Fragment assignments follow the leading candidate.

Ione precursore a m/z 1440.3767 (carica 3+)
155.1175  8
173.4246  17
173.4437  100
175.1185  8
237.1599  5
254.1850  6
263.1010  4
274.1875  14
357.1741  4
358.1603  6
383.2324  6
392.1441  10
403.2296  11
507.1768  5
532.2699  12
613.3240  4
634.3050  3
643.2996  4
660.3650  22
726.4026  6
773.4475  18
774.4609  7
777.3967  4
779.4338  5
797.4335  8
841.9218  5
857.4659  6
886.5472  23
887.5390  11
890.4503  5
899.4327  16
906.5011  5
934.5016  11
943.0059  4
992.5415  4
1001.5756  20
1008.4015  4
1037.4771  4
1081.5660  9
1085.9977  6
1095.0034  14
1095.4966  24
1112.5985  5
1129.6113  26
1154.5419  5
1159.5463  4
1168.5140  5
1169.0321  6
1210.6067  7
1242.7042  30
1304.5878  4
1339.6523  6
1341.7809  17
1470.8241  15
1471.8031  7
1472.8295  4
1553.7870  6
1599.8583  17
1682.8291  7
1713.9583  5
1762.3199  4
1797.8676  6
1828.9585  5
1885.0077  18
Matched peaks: 175.1185 = y1 +R, 274.1875 = y2 +V, 403.2296 = y3 +E, 532.2699 = y4 +E, 660.3650 = y5 +K, 773.4475 = y6 +I, 886.5472 = y7 +I, 1001.5756 = y8 +D, 1129.6113 = y9 +Q, 1242.7042 = y10 +L, 1341.7809 = y11 +V, 1470.8241 = y12 +E, 1599.8583 = y13 +E, 1885.0077 = y16 +GDI, 943.0059 = y16++, 992.5415 = y17++ +V, 254.1850 = b2 +(+26.02)-VK, 383.2324 = b3 +E, 613.3240 = b5 +ET, 726.4026 = b6 +L, 797.4335 = b7 +A, 934.5016 = b8 +H, 1081.5660 = b9 +F, 1210.6067 = b10 +E, 1339.6523 = b11 +E, 1553.7870 = b13 +TL, 777.3967 = b13++, 1682.8291 = b14 +E, 841.9218 = b14++, 1797.8676 = b15 +D, 899.4327 = b15++, 1037.4771 = b17++ +FE, 1095.0034 = b18++ +D, 1168.5140 = b19++ +F, 1112.5985 = y9-NH3, 237.1599 = b2-NH3, 779.4338 = b7-H2O, 1085.9977 = b18-H2O++, 1159.5463 = b19-H2O++, 906.5011 = a8, 263.1010 = internal-DF, 357.1741 = internal-LQD, 358.1603 = internal-LED, 392.1441 = internal-EDF, 1095.4966 = b18++ iso1
Suggested sequence: (+26.02)-VKEETLAHFEETLEDFEDFVGDIEEVLQDIIKEEVR (confidence 90%)
PTMs: an acetaldehyde adduct on the N-terminus
Calculated mass: 4318.1057 Da
Precursor error: +0.6 ppm
Share of listed intensity explained: 69%
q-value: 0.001
Neutral mass: 4318.108 Da
Order not fixed by the main ion series: V1-K2, E4-T5, T12-L13, F16-E17, G21-I23

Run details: Species of origin: Clostridioides difficile 630. Sample conditions: strain: 630; material: cell lysate; extract: RNA-bait pull-down eluate (streptavidin beads). Protein digestion was performed with trypsin. Instrument and fragmentation method: Orbitrap Fusion, HCD.